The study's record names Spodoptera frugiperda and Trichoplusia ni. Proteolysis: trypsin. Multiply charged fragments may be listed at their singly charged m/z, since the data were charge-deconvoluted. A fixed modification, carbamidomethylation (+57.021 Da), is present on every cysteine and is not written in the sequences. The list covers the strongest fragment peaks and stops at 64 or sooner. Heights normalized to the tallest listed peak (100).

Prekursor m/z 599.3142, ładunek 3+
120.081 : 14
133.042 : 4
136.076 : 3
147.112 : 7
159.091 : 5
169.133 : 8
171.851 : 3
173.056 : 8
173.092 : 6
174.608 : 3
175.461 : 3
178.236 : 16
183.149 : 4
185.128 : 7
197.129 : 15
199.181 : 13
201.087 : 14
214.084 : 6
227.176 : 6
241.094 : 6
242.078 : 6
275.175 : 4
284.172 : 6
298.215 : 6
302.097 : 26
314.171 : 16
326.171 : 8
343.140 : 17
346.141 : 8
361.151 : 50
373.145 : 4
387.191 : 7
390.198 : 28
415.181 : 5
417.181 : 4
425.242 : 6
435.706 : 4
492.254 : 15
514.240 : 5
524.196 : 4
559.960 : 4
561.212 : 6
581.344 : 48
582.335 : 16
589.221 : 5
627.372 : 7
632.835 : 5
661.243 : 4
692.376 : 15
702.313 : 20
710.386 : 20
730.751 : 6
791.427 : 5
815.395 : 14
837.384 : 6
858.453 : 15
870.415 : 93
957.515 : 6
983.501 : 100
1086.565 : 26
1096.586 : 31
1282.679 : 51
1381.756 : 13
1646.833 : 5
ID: N(deam)GEIVPVEVTCSLIHK
Assignment confidence: probable
Theoretical neutral mass: 1794.9186 Da
Error: +1.2 ppm
Share of listed intensity explained: 28%
Backbone bonds with an ion: 9 of 15
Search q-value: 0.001
Residues the ladder does not order: N1-G2, P6-V7, T10-I14
Fragment assignments:
133.042,immonium C(cam)
147.112,y1
173.056,b2
284.172,y2
302.097,b3
326.171,int. PVE
361.151,int. VTC
415.181,b4
425.242,int. VPVE
632.835,y11-18^2+
710.386,b7
858.453,y7
957.515,y8
1086.565,y9
1282.679,y11
1381.756,y12